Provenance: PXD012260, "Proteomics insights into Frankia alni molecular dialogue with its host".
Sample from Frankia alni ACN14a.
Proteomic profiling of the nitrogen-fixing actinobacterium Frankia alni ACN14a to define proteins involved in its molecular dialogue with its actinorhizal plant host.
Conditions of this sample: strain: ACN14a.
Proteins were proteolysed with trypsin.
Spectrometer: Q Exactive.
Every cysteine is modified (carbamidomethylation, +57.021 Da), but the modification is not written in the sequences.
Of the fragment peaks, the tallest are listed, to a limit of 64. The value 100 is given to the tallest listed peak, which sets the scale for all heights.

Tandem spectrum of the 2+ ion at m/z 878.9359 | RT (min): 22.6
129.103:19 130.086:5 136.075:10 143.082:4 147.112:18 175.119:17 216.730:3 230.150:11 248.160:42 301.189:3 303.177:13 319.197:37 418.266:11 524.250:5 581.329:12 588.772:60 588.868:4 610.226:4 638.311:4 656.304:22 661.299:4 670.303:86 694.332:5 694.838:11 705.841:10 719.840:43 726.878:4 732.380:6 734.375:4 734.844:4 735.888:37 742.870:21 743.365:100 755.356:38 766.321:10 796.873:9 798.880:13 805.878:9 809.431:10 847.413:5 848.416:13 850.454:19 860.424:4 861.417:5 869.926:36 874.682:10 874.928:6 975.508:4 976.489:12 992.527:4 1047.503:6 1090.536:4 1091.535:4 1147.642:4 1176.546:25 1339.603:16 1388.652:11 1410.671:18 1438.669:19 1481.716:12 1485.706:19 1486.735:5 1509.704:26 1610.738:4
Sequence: GGGDGHERPIAEYVATK
How sure: secure
Mods: none
Molecular formula: C75H117N23O26
Theoretical neutral mass: 1755.8540 Da
Error: +1.8 ppm
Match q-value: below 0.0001
Species: Frankia alni
Order not fixed by the main ion series: G1-D4, G5-E7, P9-A11
Peak annotations: 147.11 (y1), 248.16 (y2), 319.20 (y3), 418.27 (y4), 581.33 (y5), 1147.64 (y10), 735.89 (y13++), 610.23 (b7), 766.32 (b8), 1047.50 (b11), 524.25 (b11++), 1176.55 (b12), 588.77 (b12++), 1339.60 (b13), 670.30 (b13++), 1438.67 (b14), 719.84 (b14++), 1509.70 (b15), 755.36 (b15++), 805.88 (b16++), 129.10 (y1-H2O), 130.09 (y1-NH3), 230.15 (y2-H2O), 301.19 (y3-H2O), 726.88 (y13-H2O++), 661.30 (b13-H2O++), 796.87 (b16-H2O++), 1410.67 (a14), 1481.72 (a15), 869.93 (prec-H2O++), 136.08 (immonium Y)